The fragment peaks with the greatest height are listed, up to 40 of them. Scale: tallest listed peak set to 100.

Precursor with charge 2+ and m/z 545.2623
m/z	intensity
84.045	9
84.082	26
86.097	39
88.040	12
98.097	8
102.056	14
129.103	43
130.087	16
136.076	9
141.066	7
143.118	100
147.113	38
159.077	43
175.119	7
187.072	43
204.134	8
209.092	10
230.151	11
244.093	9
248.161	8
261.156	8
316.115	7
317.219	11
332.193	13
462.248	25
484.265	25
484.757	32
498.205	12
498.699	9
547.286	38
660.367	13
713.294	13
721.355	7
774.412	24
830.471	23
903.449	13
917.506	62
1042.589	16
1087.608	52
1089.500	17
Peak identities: Imm-E-H2O at 84.05 | Imm-K-NH3 at 84.08 | Imm-L/I at 86.10 | a1 at 88.04 | Imm-E at 102.06 | y1-H2O at 129.10 | y1-NH3 at 130.09 | y1 at 147.11 | a2 at 159.08 | b2 at 187.07 | y2 at 261.16 | b3 at 316.12 | y3 at 332.19 | y5 at 547.29 | y6 at 660.37 | y7 at 774.41 | y8 at 903.45
Potential peptides:
- DAENLSQANK (confidence 99%)
Mods: none
Molecular formula: C43H72N14O19
Calculated monoisotopic mass: 1088.5098 Da
Precursor mass error: +0.2 ppm
Cleavages seen: 7 of 9
Precursor neutral mass: 1088.510 Da
Residues the ladder does not order: D1-A2, S6-Q7

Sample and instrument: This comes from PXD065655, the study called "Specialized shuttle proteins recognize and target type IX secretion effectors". Sample: Flavobacterium johnsoniae. Digestion protease: trypsin. Instrument of acquisition: Q Exactive Plus. Where isotope peaks gave a fragment's charge, it was converted to its singly charged m/z.